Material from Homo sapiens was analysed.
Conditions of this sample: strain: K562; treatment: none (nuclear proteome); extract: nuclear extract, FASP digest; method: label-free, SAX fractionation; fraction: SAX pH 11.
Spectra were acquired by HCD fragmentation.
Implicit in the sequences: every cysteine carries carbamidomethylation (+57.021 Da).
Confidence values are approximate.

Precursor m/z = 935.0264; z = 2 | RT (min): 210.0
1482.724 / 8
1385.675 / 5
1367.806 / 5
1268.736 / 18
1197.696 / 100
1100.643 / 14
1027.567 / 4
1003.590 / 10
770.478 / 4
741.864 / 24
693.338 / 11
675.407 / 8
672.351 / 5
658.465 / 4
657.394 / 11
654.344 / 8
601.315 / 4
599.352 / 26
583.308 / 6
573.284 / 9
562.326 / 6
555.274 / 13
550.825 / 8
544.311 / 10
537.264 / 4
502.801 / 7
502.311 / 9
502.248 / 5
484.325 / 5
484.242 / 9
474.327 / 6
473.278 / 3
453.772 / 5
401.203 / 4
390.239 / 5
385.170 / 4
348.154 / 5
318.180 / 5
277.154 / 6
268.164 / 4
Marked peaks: 268.164 int(VAP), 401.203 int(ATEV), 484.242 b(5)-18, 484.325 y(4), 502.248 b(5), 550.825 y(10)^2+, 583.308 b(6)-18, 599.352 y(11)^2+, 601.315 b(6), 654.344 b(7)-18, 672.351 b(7), 675.407 y(13)-18^2+, 1003.590 y(9), 1100.643 y(10), 1197.696 y(11), 1268.736 y(12), 1367.806 y(13)
Match: VTATEVAPPPPPVEVPIR - fairly confident, 90%
Elemental formula: C86H141N21O25
Calculated monoisotopic mass: 1868.0407 Da
Mass error: -1.3 ppm
Cleavages seen: 6 of 17
Source protein: Chromodomain-helicase-DNA-binding protein 4 (CHD4, Q14839)
Location: 241-258
Precursor neutral mass: 1868.038 Da